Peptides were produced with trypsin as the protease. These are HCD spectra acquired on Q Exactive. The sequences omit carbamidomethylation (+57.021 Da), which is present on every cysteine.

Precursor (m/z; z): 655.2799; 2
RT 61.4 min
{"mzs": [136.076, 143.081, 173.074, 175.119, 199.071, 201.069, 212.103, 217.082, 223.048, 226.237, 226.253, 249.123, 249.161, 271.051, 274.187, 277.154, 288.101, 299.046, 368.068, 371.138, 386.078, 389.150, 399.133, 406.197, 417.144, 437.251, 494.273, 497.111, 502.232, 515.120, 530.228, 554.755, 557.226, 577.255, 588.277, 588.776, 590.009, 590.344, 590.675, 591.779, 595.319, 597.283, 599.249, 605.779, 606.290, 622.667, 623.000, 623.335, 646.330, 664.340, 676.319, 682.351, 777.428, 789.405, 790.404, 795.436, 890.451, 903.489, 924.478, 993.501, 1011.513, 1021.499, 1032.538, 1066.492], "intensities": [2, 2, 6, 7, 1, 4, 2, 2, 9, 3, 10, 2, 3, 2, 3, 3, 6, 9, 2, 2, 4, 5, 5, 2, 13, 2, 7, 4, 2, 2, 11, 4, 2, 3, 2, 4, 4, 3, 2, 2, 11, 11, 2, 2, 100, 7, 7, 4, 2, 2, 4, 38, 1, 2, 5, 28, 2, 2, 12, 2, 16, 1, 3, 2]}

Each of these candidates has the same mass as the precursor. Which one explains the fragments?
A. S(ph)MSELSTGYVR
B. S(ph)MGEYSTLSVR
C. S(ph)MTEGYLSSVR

S(ph)MSELSTGYVR, labeled A.

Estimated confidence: 0.99
Explained peaks: immonium Y (136.076), y1 (175.119), internal SE-H2O (199.071), b2-H3PO4 (201.069), internal SE (217.082), a2 (271.051), y2 (274.187), b3-H3PO4 (288.101), b2 (299.046), b3-H2O (368.068), b3 (386.078), b4-H3PO4 (417.144), y3 (437.251), y4 (494.273), b4-H2O (497.111), b4 (515.120), b5-H3PO4 (530.228), y5 (595.319), precursor-H3PO4(2+) (606.290), y6-H2O (664.340), y6 (682.351), y7-H2O (777.428), y7 (795.436), y8 (924.478), y9-H2O (993.501), y9 (1011.513)